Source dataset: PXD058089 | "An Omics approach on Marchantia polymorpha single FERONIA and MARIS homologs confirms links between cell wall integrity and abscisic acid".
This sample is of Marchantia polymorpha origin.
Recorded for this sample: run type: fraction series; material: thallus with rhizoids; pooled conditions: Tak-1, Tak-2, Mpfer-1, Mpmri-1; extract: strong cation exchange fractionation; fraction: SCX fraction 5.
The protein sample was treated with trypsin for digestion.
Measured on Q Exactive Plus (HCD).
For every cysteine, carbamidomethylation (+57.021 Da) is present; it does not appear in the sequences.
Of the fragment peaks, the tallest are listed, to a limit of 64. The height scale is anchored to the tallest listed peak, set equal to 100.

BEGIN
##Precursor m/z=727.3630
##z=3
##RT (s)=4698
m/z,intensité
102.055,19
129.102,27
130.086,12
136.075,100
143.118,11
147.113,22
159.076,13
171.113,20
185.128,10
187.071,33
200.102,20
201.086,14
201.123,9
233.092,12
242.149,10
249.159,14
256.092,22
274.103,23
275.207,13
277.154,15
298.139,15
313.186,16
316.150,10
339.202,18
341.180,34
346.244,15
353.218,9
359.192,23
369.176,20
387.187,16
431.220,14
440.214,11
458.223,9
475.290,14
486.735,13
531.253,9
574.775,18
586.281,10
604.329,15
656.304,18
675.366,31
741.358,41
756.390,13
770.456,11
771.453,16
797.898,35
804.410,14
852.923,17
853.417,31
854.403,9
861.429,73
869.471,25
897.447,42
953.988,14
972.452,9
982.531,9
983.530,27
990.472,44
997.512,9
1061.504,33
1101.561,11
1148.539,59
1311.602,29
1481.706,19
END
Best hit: AN(+0.98)SLAQLGLYSAEGEAEEAKK
ID confidence: 0.98
Mods: deamidation on N2 | Formula: C93H150N24O36 | Theoretical neutral mass: 2179.0645 Da | Mass error: +1.2 ppm | Explained intensity: 89% | Cleavages seen: 19 of 20 | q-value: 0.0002 | Neutral mass: 2179.067 Da | Order taken from the database: A1-N2
Annotation:
y(1) +K	147.113
y(2) +K	275.207
y(3) +A	346.244
y(4) +E	475.290
y(5) +E	604.329
y(6) +A	675.366
y(7) +E	804.410
y(8) +G	861.429
y(8)^2	431.220
y(9) +E	990.472
y(10) +A	1061.504
y(10)^2	531.253
y(11) +S	1148.539
y(11)^2	574.775
y(12) +Y	1311.602
y(12)^2	656.304
y(14) +GL	1481.706
y(14)^2	741.358
y(15)^2 +L	797.898
y(17)^2 +AQ	897.447
y(18)^2 +L	953.988
y(19)^2 +S	997.512
b(2) +AN(+0.98)	187.071
b(3) +S	274.103
b(4) +L	387.187
b(5) +A	458.223
b(6) +Q	586.281
b(8) +LG	756.390
b(9) +L	869.471
y(1)-H2O	129.102
y(1)-NH3	130.086
y(9)-H2O	972.452
y(9)-H2O^2	486.735
y(16)-H2O^2	852.923
y(16)-NH3^2	853.417
b(3)-H2O	256.092
b(4)-H2O	369.176
b(5)-H2O	440.214
b(11)-H2O	1101.561
a(2)	159.076
a(4)	359.192
int LG-CO	143.118
int LG	171.113
int LA	185.128
int AQ	200.102
int AE	201.086
int SL	201.123
int QL	242.149
int LY-CO	249.159
int LY	277.154
int N(+0.98)SL-H2O	298.139
int LAQ	313.186
int N(+0.98)SL	316.150
immonium E	102.055
immonium Y	136.075